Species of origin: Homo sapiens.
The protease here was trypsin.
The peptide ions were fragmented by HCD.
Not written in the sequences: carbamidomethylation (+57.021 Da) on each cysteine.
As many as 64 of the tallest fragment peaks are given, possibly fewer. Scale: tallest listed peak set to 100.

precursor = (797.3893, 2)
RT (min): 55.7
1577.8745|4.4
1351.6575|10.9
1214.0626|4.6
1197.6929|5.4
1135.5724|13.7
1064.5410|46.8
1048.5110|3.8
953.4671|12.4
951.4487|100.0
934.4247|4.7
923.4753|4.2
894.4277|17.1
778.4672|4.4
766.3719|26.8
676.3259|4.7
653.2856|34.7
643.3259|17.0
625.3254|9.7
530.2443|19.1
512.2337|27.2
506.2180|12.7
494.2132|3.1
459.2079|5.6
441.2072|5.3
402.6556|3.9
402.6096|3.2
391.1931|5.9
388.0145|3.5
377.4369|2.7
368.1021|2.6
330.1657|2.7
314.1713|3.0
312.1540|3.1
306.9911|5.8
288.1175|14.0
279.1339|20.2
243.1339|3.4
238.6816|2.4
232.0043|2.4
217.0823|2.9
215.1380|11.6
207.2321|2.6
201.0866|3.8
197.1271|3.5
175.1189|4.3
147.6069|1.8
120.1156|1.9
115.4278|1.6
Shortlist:
1. ELSEALGQIFDSQ[Deamidated]R - 0.99
Molecular formula: C68H108N18O26
Precursor mass error: -2.6 ppm
Measured neutral mass: 1592.764 Da
Fragment assignments: y1 (175.1189), y3 (391.1931), y4 (506.2180), y5 (653.2856), y6 (766.3719), y7 (894.4277), y8 (951.4487), y9 (1064.5410), y10 (1135.5724), y12 (1351.6575), y12²⁺ (676.3259), b2 (243.1339), b3 (330.1657), b4 (459.2079), b5 (530.2443), b6 (643.3259), y8-NH3 (934.4247), b3-H2O (312.1540), b5-H2O (512.2337), b9-H2O (923.4753), a2 (215.1380), int EA (201.0866), int SE (217.0823), int SEA (288.1175), int EAL (314.1713)